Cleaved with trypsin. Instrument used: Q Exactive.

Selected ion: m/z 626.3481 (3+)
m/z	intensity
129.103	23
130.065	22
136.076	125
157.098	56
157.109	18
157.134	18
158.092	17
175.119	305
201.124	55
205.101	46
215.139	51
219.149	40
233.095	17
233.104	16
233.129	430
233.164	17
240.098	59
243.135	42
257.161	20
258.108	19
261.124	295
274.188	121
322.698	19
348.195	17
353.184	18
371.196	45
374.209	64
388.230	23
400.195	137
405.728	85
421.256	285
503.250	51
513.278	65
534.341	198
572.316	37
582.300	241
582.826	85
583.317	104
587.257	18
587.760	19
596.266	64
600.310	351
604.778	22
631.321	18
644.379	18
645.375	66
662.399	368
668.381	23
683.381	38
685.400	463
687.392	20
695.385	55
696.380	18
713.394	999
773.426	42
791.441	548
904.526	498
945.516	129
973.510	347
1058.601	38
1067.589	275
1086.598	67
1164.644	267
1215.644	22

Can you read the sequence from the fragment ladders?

The uncharged mass of the precursor at m/z 626.3481 (3+) is 1876.022 Da.

y ladder, starting at 19.018 for water plus a proton, read from the C-terminus:
y1 175.119: +156.101 = R
y2 274.188: +99.069 = V
y3 421.256: +147.068 = F
y4 534.341: +113.085 = L/I
y5 662.399: +128.058 = Q
y6 791.441: +129.042 = E
y7 904.526: +113.085 = L/I
y8 1067.589: +163.063 = Y
y9 1164.644: +97.055 = P
Interval from the last y ion to the full peptide (MH+): 712.39 = an unread stretch

Start at 1.007 (a proton) and follow the b series from the N-terminus:
b 400.195: +399.188 = an unread stretch
b 513.278: +113.083 = L/I
b 600.310: +87.032 = S
b 713.394: +113.084 = L/I
b 973.510: +260.116 = a mass that would fit L/I + M(+15.99), or P + Y
b 1086.598: +113.088 = L/I
b 1215.644: +129.046 = E

So far the sequence reads {399.188}LSLPYLEQLFVR, with masses in place of the unread parts. I and L are not distinguished.

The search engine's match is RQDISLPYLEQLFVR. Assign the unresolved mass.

RQD weighs 399.187, for the gap of 399.188.
The peptide's calculated mass is 1876.021 Da.

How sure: secure
Annotated peaks:
713.39 → b6
791.44 → y6
904.53 → y7
685.40 → a6
233.13 → internal PY-CO
662.40 → y5
600.31 → b5
973.51 → b8
175.12 → y1
261.12 → internal PY
421.26 → y3
1067.59 → y8
1164.64 → y9
582.30 → b5-H2O
534.34 → y4
400.20 → b3
945.52 → a8
136.08 → Imm-Y
274.19 → y2
405.73 → b7++
582.83 → y9++
1086.60 → b9
645.38 → y5-NH3
513.28 → b4
374.21 → internal LPY
240.10 → internal EQ-H2O
695.39 → b6-H2O
201.12 → internal IS
215.14 → internal LE-CO
503.25 → internal PYLE
371.20 → internal LEQ
243.14 → internal LE
773.43 → y6-H2O
1058.60 → a9
572.32 → a5
1215.64 → b10
257.16 → y2-NH3
258.11 → internal EQ
353.18 → internal LEQ-H2O
157.11 → y1-H2O
158.09 → y1-NH3
348.20 → b6-H2O++